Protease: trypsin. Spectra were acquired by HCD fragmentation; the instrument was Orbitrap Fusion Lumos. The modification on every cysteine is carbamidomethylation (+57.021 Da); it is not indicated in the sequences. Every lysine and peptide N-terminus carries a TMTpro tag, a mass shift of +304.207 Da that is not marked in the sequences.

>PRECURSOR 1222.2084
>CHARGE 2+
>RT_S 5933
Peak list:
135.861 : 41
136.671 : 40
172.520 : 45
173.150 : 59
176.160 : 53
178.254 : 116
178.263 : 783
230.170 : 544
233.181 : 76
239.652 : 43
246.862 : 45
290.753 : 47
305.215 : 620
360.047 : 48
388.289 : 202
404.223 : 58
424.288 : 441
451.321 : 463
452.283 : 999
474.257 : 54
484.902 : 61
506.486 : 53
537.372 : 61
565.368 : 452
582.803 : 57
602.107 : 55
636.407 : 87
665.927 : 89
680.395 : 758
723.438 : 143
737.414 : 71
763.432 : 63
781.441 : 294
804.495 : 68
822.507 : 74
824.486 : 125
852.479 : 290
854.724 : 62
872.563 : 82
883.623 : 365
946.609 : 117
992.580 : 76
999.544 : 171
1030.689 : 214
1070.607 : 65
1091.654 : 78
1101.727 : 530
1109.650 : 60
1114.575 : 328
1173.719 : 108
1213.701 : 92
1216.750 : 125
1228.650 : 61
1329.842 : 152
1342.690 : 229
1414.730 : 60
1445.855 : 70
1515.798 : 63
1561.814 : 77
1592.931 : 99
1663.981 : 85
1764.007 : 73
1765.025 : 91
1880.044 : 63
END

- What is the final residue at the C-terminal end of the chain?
  It is lysine (K).

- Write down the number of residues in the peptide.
  Length: 13 residues.

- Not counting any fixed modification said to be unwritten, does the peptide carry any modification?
  No reportable modification.

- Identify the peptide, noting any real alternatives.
  FLDTAFDLDAFKK
Estimated probability: 0.99
Lower-ranked matches: none

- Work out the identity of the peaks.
  305.215  tag ion
424.288  a1
451.321  y1
452.283  b1
537.372  a2
565.368  b2
680.395  b3
763.432  b4-H2O
781.441  b4
824.486  a5
852.479  b5
883.623  y2
999.544  b6
1030.689  y3
1101.727  y4
1114.575  b7
1213.701  precursor-NH3²⁺
1216.750  y5
1329.842  y6
1342.690  b9
1764.007  y10
1765.025  y10 isotope

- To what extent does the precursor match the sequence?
  With a calculated m/z of 1222.2063, the error comes to +1.7 ppm.

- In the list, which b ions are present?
  b1, b2, b3, b4, b5, b6, b7 and b9.

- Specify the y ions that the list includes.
  y1, y2, y3, y4, y5, y6 and y10.

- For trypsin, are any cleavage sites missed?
  1, C-terminal to K12.